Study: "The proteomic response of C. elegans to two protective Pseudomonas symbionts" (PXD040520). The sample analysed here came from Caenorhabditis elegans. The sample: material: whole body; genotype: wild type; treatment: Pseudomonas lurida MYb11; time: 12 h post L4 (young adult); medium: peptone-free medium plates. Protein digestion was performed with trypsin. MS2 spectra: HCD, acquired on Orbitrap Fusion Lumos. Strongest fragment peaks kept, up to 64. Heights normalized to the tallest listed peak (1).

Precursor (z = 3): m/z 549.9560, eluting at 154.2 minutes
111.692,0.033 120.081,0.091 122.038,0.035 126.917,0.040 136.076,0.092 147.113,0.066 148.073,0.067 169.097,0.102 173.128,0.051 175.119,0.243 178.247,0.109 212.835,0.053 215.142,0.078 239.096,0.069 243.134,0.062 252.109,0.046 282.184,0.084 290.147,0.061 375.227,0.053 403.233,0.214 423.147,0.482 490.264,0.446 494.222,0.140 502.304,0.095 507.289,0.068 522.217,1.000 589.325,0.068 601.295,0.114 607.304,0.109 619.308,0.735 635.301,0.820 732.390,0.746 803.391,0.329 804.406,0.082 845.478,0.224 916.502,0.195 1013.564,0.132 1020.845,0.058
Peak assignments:
  175.119 y1
  290.147 y2
  403.233 y3
  490.264 y4
  619.308 y5
  732.390 y6
  845.478 y7
  1013.564 y9
  507.289 y9++
  423.147 b4
  522.217 b5
  635.301 b6
  803.391 b8
  601.295 y5-H2O
  494.222 a5
  607.304 a6
  169.097 internal-PA
  215.142 internal-LE-CO
  243.134 internal-LE
  282.184 internal-IPA
Likeliest peptide: C(pyrocam)HAAVIPALLESLDR - 70%
Neutral mass: 1646.846 Da